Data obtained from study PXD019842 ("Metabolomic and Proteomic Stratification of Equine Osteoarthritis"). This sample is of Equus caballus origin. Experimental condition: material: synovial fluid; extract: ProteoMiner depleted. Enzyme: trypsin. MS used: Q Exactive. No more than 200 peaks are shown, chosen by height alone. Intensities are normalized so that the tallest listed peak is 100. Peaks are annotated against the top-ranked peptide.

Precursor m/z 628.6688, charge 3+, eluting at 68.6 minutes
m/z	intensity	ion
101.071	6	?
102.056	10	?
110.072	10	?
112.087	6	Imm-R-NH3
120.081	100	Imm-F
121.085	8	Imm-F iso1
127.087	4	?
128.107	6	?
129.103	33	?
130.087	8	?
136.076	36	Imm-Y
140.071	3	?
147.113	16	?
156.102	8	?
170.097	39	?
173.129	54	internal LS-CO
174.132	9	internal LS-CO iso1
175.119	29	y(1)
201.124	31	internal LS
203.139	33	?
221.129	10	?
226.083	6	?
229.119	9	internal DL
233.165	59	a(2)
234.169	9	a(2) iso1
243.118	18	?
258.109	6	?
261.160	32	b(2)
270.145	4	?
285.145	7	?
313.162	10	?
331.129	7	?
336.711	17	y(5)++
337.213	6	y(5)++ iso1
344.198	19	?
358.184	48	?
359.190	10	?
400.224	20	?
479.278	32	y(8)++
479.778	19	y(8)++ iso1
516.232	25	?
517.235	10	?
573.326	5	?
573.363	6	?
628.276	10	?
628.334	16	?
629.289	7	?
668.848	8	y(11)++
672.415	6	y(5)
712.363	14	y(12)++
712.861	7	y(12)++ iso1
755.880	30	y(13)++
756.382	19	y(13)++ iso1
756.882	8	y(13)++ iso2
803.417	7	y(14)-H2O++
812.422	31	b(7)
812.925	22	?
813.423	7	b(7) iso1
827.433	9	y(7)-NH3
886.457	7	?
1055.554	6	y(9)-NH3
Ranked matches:
#1 LFLSSTYDLGDILRDR: confident, 99%
Elemental formula: C84H134N22O27 | Calculated mass: 1882.9789 Da | Share of listed intensity explained: 57% | Neutral mass: 1882.985 Da | Order not shown by the fragments: L1-F2, T6-Y7, L9-D11, I12-D15